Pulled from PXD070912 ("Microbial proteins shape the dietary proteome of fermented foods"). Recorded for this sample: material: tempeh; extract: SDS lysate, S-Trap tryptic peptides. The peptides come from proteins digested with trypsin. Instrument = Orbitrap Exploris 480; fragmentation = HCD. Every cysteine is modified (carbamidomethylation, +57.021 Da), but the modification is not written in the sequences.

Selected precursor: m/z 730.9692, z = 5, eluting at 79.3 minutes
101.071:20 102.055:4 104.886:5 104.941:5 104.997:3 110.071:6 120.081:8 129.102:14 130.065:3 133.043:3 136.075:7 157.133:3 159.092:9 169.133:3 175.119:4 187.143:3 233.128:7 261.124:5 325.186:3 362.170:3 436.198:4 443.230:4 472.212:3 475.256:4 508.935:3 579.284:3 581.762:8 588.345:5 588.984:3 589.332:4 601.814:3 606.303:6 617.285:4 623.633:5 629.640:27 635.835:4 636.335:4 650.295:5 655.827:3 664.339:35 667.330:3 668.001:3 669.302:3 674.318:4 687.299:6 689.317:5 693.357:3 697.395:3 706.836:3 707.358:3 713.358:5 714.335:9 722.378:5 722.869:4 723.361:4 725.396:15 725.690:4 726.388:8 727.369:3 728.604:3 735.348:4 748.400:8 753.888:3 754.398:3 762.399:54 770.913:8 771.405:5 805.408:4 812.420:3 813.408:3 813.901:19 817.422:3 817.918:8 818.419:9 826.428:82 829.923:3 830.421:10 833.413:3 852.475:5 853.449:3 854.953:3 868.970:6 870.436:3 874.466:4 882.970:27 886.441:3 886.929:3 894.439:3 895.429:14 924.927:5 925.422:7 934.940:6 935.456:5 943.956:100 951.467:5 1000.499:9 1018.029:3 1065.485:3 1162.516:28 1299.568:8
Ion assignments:
- 175.119: y1+ +R
- 436.198: y3+ +TC
- 606.303: y5+ +GL
- 735.348: y6+ +E
- 1162.516: y10+
- 581.762: y10++
- 1299.568: y11+ +H
- 650.295: y11++
- 706.836: y12++ +L
- 813.901: y14++ +TL
- 895.429: y15++ +Y
- 943.956: y16++ +P
- 629.640: y16+++
- 1000.499: y17++ +L
- 667.330: y17+++
- 472.212: b4+
- 687.299: b6+ +QS
- 579.284: b10++
- 635.835: b11++ +L
- 664.339: b12++ +G
- 443.230: b12+++
- 762.399: b14++ +PV
- 826.428: b15++ +Q
- 882.970: b16++ +L
- 588.984: b16+++
- 934.940: y16-H2O++
- 935.456: y16-NH3++
- 669.302: b6-H2O+
- 655.827: b12-NH3++
- 753.888: b14-NH3++
- 817.422: b15-H2O++
- 817.918: b15-NH3++
- 874.466: b16-NH3++
- 727.369: p-H2O^5
- 233.128: internal PY-CO
- 261.124: internal PY
- 325.186: internal PVQ
- 362.170: internal PYT
- 475.256: internal LPYT
- 725.396: internal PYTLLH
- 101.071: imm(Q)
- 102.055: imm(E)
- 110.071: imm(H)
- 133.043: imm(C(cam))
- 136.075: imm(Y)
- 636.335: b11++ iso1
- 818.419: b15-NH3++ iso1
Ranked matches:
- KNNDQSLSNRLGPVQLPYTLLHPNSEEGLTCR, probability 99%
Mods: only the fixed ones; Molecular formula: C155H252N48O52S; Theoretical neutral mass: 3649.8271 Da; Bonds covered: 17 of 31; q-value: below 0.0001